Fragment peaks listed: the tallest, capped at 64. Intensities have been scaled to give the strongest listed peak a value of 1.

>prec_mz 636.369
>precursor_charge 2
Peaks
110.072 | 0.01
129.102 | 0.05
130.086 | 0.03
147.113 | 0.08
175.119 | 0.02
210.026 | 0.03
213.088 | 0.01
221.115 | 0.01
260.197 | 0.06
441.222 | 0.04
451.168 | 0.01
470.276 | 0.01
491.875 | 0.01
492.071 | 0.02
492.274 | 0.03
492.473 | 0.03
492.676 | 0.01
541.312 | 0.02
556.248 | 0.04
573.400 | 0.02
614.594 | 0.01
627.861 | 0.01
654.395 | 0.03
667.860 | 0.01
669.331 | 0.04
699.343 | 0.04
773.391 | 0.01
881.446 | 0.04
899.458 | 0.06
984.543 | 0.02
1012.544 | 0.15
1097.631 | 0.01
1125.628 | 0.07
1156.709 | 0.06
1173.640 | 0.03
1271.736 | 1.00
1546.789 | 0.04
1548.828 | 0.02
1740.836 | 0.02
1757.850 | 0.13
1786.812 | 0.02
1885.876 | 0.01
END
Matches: {"DQLRADISIIK": "99%"}
Chemical formula: C55H98N16O18 | Calculated monoisotopic mass: 1270.7245 Da | Matched intensity: 71% | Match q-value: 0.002 | Neutral mass: 1270.723 Da
Labelled peaks:
* 129.102 = y1-H2O
* 130.086 = y1-NH3
* 147.113 = y1
* 260.197 = y2
* 573.400 = y5
* 627.861 = parent-NH3++
* 699.343 = b6
* 881.446 = b8-H2O
* 899.458 = b8
* 984.543 = a9
* 1012.544 = b9
* 1097.631 = a10
* 1125.628 = b10
* 1156.709 = y10
* 1271.736 = parent

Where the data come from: The sample was prepared from Homo sapiens. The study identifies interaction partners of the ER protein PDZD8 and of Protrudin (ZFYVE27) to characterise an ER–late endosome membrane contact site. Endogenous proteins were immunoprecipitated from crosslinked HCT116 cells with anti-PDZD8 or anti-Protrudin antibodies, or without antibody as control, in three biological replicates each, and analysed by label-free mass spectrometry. For digestion, trypsin was used. Mass spectrometer used: Q Exactive Plus. Fragment peaks have been charge-reduced to 1+ wherever their charge could be determined.